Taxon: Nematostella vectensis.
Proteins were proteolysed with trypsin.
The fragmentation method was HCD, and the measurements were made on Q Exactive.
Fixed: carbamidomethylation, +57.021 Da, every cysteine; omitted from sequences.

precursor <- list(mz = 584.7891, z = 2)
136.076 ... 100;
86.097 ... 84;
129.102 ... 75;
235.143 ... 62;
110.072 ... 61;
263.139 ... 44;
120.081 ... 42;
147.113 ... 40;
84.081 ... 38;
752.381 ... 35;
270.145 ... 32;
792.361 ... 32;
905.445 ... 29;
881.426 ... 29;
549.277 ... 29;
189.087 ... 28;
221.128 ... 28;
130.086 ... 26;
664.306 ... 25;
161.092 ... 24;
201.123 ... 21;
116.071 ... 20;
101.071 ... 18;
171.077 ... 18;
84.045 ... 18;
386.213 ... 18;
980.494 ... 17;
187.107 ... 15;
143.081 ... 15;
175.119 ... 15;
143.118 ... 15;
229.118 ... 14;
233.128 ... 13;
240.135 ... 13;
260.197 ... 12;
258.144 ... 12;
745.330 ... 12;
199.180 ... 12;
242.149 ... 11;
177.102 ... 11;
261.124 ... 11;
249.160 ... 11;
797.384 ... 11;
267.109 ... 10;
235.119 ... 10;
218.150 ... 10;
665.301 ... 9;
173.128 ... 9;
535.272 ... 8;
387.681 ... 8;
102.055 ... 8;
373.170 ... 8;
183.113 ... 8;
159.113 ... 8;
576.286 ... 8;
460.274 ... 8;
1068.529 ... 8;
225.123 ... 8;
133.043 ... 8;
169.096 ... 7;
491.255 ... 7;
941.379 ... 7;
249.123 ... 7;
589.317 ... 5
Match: STVEYEAELK [firm, 99%]
Molecular formula: C51H81N11O20 | Matched intensity: 44% | Backbone bonds with an ion: 7 of 9 | Source protein: AAA+ ATPase domain-containing protein (NEMVEDRAFT_v1g165363, A7S1M1) | Residues: 176-185 | Taxon: Nematostella vectensis | Observed mass: 1167.564 Da | Order taken from the database: S1-T2, A7-E8
Peak identities:
84.05 → imm. E-H2O
84.08 → imm. K-NH3
86.10 → imm. L/I
102.06 → imm. E
129.10 → y1-H2O
130.09 → y1-NH3
136.08 → imm. Y
147.11 → y1
161.09 → a2
171.08 → b2-H2O
189.09 → b2
260.20 → y2
270.15 → b3-H2O
460.27 → y4
589.32 → y5
752.38 → y6
881.43 → y7
980.49 → y8